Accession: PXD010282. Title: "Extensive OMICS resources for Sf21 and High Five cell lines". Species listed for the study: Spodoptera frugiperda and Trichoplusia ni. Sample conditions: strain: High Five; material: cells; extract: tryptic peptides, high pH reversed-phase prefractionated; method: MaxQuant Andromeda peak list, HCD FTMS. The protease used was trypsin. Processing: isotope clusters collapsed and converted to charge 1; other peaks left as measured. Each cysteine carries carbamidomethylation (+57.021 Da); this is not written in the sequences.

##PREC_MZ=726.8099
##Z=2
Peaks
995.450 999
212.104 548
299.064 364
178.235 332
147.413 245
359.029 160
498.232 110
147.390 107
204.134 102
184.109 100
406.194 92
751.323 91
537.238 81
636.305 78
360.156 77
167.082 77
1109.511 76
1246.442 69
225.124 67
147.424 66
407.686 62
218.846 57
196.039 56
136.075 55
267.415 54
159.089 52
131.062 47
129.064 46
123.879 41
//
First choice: MDPNPFDVMSN(deam)GK - fairly high
Mods: deamidation on N11; Theoretical neutral mass: 1451.6061 Da; Mass error: -0.6 ppm; Explained intensity: 40%; Bonds covered: 7 of 12; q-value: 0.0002; Neutral mass: 1451.605 Da; Residues whose order the peaks leave open: M1-P3, P5-F6, S10-N11, G12-K13
Annotated peaks:
* 204.134 = y2
* 360.156 = int(PFD)
* 406.194 = y4
* 498.232 = y9(2+)
* 537.238 = y5
* 636.305 = y6
* 751.323 = y7
* 995.450 = y9
* 1109.511 = y10